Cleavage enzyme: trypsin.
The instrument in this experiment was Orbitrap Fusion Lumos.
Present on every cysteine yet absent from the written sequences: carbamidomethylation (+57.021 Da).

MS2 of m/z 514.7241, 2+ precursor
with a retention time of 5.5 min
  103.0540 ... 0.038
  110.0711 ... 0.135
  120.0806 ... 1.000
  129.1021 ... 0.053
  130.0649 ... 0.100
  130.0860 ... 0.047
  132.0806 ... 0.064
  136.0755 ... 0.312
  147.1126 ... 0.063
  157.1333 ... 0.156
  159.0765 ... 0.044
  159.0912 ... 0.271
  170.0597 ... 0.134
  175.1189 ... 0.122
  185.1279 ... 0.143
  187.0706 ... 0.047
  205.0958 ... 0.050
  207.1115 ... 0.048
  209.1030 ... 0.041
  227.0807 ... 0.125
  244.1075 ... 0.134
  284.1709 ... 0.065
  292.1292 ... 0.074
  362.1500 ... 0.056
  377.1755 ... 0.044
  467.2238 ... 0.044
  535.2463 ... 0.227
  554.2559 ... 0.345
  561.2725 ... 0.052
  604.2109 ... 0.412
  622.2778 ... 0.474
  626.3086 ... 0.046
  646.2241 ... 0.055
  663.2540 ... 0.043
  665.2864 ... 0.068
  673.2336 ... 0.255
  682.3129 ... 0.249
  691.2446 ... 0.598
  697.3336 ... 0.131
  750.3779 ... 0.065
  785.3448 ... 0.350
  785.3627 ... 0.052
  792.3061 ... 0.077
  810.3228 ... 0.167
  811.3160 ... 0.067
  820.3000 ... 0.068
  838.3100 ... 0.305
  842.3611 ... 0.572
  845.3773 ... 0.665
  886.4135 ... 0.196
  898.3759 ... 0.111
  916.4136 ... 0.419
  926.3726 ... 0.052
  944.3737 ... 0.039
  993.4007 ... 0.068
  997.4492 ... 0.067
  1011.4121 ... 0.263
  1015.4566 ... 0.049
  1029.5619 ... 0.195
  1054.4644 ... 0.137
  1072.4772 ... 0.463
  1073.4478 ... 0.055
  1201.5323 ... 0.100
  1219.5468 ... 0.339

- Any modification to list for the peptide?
  None to report.

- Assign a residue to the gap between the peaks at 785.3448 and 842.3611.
  Taking the difference yields 57.0163, in agreement with glycine (G), residue mass 57.0215.

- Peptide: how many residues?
  The peptide has 9 residues.

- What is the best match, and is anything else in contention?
  WGYSGTSDR
Confidence: 0.99

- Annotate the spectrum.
  y8 842.3611; y6 622.2778; y7 785.3448; imm Y 136.0755; imm W 159.0912; y5 535.2463; b2 244.1075; y1 175.1189; y3 377.1755
Apparently also in the isolation window: IAYQSYER (2+, m/z 515.25): b2 185.1279; y3 467.2238; y4 554.2559; y5 682.3129; y6 845.3773; y7 916.4136